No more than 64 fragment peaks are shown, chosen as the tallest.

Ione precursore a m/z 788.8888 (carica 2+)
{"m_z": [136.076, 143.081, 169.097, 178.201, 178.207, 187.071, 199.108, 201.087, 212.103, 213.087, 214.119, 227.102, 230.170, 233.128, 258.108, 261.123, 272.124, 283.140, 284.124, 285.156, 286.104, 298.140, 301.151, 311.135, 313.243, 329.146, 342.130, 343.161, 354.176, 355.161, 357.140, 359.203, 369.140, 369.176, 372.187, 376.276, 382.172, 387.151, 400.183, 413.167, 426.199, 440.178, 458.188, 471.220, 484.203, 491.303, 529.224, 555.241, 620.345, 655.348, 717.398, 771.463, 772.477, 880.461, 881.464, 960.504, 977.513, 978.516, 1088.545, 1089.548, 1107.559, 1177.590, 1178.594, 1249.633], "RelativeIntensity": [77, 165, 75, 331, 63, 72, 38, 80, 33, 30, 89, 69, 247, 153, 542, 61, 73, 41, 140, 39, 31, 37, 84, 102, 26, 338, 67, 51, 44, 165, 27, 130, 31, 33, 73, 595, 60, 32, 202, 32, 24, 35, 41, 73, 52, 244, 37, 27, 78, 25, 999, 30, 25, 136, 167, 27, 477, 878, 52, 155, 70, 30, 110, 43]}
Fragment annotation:
m/z 376.276: y1 +K(tmt)
m/z 491.303: y2 +D
m/z 620.345: y3 +E
m/z 717.398: y4 +P
m/z 880.461: y5 +Y
m/z 977.513: y6 +P
m/z 1177.590: y8 +AE
m/z 143.081: b2 +AA
m/z 258.108: b3 +D
m/z 329.146: b4 +A
m/z 400.183: b5 +A
m/z 471.220: b6 +A
m/z 1088.545: y7-H2O
m/z 311.135: b4-H2O
m/z 382.172: b5-H2O
m/z 301.151: a4
m/z 372.187: a5
m/z 187.071: int AD
m/z 199.108: int EP-CO
m/z 201.087: int AE
m/z 214.119: int AAA
m/z 227.102: int EP
m/z 233.128: int PY-CO
m/z 261.123: int PY
m/z 272.124: int AAE
m/z 298.140: int AEP
m/z 342.130: int PED
m/z 343.161: int AAAE
m/z 369.176: int AAEP
m/z 136.076: imm(Y)
m/z 230.170: cleaved tag
Match: AADAAAEPYPEDK(tmt)
Confidence: confident, 99%
Other possibilities: n/a
Monoisotopic mass: 1575.7620 Da | Precursor error: +0.7 ppm | Intensity explained: 64% | Source protein: Calcium uptake protein 1, mitochondrial (Micu1, Q8VCX5) | Residues: 89-101 | Taxon: Mus musculus | Observed mass: 1575.763 Da

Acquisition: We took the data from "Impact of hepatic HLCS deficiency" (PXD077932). This one is from Mus musculus. Sample conditions: run type: fraction series; material: liver; genotype: Hlcs floxed; time: 24 h fasted; tmt mix: eGFP-injected control and iCre-injected Hlcs liver knockout; fraction: 12. The proteins had been digested by trypsin. Precursors were fragmented using HCD; instrument: Orbitrap Fusion Lumos.